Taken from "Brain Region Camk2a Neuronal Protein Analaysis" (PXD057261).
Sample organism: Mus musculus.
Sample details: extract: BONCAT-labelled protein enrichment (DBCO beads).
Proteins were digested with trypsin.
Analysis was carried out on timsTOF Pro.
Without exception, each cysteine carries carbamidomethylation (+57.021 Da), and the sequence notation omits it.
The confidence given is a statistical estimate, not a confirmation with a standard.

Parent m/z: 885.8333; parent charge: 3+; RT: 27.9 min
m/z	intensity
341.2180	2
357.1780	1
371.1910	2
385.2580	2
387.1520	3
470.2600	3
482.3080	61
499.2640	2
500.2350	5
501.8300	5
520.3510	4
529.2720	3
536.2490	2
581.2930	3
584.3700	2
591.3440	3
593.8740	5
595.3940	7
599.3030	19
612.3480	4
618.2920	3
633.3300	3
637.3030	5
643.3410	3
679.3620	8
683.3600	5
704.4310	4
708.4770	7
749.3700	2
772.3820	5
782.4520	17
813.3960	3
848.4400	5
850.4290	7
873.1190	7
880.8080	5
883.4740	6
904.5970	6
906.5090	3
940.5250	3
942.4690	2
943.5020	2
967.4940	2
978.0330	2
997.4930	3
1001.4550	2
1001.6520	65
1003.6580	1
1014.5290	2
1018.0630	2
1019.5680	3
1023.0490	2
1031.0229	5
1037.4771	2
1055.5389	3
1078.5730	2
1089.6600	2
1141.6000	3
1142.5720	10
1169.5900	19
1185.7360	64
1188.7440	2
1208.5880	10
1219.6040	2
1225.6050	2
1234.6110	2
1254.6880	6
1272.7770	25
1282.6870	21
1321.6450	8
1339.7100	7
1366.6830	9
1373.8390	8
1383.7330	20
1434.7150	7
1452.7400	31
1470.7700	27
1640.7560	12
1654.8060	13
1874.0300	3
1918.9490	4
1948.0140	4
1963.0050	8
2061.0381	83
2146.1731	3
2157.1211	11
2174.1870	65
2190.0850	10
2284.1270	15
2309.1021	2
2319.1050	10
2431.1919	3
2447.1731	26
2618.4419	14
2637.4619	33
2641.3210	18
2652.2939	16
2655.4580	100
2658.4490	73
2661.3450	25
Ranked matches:
1. IRDNLGISADNLTSPSPPVLIPPLR 99%
PTMs: none; Bond coverage: 15 of 24; Protein match: Ral GTPase-activating protein subunit alpha-1 (Ralgapa1, Q6GYP7); Residues: 1100-1124; Order not fixed by the main ion series: I1-N4, G6-I7, S8-A9, P15-S16, P18-V19, P23-R25
Ion assignments: y3 385.2580, y4 482.3080, y5 595.3940, y6 708.4770, y8 904.5970, y9 1001.6520, y11 1185.7360, y12 1272.7770, y13 1373.8390, y18 1874.0300, b4 499.2640, b5 612.3480, b7 782.4520, b9 940.5250, b10 1055.5389, b11 1169.5900, b12 1282.6870, b13 1383.7330, b14 1470.7700, b19 1948.0140, b21 2174.1870, y11-18(2+) 584.3700, b12-17(2+) 633.3300, b13-17 1366.6830, b13-18(2+) 683.3600, b14-18 1452.7400, b21-17 2157.1211, b21-18(2+) 1078.5730, a11 1141.6000, a12 1254.6880, PPVLI internal 520.3510